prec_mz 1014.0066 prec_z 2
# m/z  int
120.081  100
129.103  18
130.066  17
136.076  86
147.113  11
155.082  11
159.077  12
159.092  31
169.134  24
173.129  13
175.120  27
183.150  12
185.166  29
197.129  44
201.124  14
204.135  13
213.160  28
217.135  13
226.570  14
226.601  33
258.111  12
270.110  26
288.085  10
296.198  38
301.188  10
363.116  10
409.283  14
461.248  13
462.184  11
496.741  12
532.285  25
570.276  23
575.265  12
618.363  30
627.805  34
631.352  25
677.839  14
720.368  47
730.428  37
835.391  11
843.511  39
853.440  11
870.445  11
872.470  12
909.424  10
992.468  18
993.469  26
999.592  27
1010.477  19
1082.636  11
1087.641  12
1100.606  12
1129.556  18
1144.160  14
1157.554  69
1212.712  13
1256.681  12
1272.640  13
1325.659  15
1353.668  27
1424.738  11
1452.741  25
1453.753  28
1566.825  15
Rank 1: RMPTFFETFPVVLVDGDG (very likely, 90%)
Modifications: none | Calculated monoisotopic mass: 2025.9870 Da | Precursor mass error: +5.7 ppm | Explained intensity: 36% | Bonds covered: 8 of 17 | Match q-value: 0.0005 | Protein match: Photosystem II CP47 reaction center protein (psbB, P56777) | Position in protein: 358-375 | Measured neutral mass: 2025.999 Da | Residues the ladder does not order: R1-E7, D15-G18
Annotated peaks:
- y4, 363.116
- y5, 462.184
- y6, 575.265
- y9, 870.445
- b7, 909.424
- b8, 1010.477
- b9, 1157.554
- b10^2, 627.805
- b11, 1353.668
- b12, 1452.741
- b8-H2O, 992.468
- b8-NH3, 993.469
- b9-H2O^2, 570.276
- a9, 1129.556
- a12, 1424.738
- int. DGD, 288.085
- int. PVV, 296.198
- int. PVVL, 409.283
- imm F, 120.081
- b12 iso1, 1453.753

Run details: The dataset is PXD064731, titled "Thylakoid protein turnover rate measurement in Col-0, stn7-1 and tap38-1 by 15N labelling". The sample under study is from Arabidopsis thaliana. Recorded for this sample: strain: Col-0; genotype: wild type; treatment: 15N metabolic labelling. Protease for the digest: trypsin. The mass spectrometer used was Orbitrap Exploris 240, with HCD as the fragmentation method.